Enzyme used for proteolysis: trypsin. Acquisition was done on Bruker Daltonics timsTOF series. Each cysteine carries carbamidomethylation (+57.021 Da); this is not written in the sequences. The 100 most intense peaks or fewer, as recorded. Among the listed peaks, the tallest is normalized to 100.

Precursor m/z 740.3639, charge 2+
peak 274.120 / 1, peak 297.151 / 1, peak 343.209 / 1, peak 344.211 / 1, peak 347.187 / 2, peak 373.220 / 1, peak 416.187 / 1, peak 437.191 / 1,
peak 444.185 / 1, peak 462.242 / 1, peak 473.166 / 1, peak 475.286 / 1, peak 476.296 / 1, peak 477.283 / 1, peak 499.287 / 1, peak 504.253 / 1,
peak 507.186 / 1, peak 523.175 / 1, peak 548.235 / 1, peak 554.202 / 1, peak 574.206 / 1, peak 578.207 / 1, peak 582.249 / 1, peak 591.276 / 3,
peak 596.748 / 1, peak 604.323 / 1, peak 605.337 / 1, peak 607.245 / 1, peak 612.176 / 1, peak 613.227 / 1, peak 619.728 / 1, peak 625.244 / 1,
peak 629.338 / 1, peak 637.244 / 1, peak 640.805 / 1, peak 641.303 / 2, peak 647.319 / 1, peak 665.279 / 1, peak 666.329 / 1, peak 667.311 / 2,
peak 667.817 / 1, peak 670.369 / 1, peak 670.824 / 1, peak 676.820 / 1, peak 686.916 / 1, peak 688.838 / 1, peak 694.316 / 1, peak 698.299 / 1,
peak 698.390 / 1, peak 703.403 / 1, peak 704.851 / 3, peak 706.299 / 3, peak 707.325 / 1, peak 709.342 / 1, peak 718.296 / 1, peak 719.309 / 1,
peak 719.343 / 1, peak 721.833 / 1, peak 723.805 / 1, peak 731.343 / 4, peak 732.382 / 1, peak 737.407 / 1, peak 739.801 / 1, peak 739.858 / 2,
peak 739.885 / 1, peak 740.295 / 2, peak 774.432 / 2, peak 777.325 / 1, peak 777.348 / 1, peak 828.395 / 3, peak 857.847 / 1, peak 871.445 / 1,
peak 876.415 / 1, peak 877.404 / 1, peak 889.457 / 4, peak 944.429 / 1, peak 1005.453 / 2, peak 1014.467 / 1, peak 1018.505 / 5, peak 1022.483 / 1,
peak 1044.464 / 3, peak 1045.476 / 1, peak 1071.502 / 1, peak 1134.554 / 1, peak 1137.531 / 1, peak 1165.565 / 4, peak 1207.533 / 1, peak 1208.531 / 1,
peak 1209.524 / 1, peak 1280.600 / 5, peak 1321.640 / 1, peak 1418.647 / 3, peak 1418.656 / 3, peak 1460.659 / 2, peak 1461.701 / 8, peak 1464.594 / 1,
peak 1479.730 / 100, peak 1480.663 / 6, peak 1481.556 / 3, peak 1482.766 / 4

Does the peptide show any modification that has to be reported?
No reportable modification.

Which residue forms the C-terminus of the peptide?
Lysine, i.e. K.

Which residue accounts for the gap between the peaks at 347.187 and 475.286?
Taking the difference yields 128.099, in agreement with lysine (K), residue mass 128.095.

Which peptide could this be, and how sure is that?
* AKDFEDAVEKAEK (high)

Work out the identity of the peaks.
b3-H2O: 297.151
y3: 347.187
b4: 462.242
y4: 475.286
b5: 591.276
y5: 604.323
y11++: 640.805
b12++: 667.311
b12++ isotope: 667.817
y6: 703.403
y12++: 704.851
b6: 706.299
y7: 774.432
b7: 777.348
y8-H2O: 871.445
b8: 876.415
y8: 889.457
b9: 1005.453
y9: 1018.505
y10: 1165.565
y11: 1280.600
p: 1479.730

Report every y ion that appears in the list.
y3, y4, y5, y6, y7, y8, y9, y10, y11 and y12.